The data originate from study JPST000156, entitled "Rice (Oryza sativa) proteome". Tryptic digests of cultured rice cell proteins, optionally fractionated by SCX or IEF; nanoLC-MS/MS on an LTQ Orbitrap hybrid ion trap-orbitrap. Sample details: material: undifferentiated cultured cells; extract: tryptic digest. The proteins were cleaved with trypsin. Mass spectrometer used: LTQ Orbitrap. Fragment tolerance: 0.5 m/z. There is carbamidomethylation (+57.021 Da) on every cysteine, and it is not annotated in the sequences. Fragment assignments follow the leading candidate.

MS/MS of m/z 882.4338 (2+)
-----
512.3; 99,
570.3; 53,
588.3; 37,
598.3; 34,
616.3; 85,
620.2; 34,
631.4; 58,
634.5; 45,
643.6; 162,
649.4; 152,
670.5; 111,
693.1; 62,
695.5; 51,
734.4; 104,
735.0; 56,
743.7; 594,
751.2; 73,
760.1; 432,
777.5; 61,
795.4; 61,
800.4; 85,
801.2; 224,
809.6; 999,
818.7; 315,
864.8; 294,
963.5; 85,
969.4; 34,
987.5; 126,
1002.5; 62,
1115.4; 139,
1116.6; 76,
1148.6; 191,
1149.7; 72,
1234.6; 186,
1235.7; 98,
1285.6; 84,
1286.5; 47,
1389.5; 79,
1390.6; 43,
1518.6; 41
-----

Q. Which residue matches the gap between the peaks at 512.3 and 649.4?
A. Spacing 137.1 -> histidine (H), residue mass 137.1.

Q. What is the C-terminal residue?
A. Lysine, i.e. K.

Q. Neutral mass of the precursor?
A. The neutral mass is 1762.853 Da, from (m/z − 1.00728) × 2.

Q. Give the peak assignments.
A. 512.3 y4 | 649.4 y5 +H | 777.5 y6 +K | 963.5 y7 +W | 1148.6 y9 +GQ | 1285.6 y10 +H | 643.6 y10^2 | 693.1 y11^2 +V | 743.7 y12^2 +T | 616.3 b5 | 987.5 b8 +GQW | 1115.4 b9 +K | 1389.5 b11 +HH | 695.5 b11^2 | 1518.6 b12 +E | 760.1 b12^2 | 809.6 b13^2 +V | 631.4 y5-H2O | 634.5 y10-H2O^2 | 734.4 y12-H2O^2 | 598.3 b5-H2O | 969.4 b8-H2O | 1234.6 b10-H2O | 588.3 a5 | 801.2 b7 or y13^2 | 1116.6 b9 isotope | 1149.7 y9 isotope | 1235.7 b10-H2O isotope | 1286.5 y10 isotope | 1390.6 b11 isotope

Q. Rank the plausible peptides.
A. YDTVHGQWKHHEVK
Confidence in the match: 99%
Could also be: n/a

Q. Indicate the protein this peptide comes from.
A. Glyceraldehyde-3-phosphate dehydrogenase 2, cytosolic (GAPC2, Q7FAH2), residues 49 to 62; it is shared, with other genes numbering 2.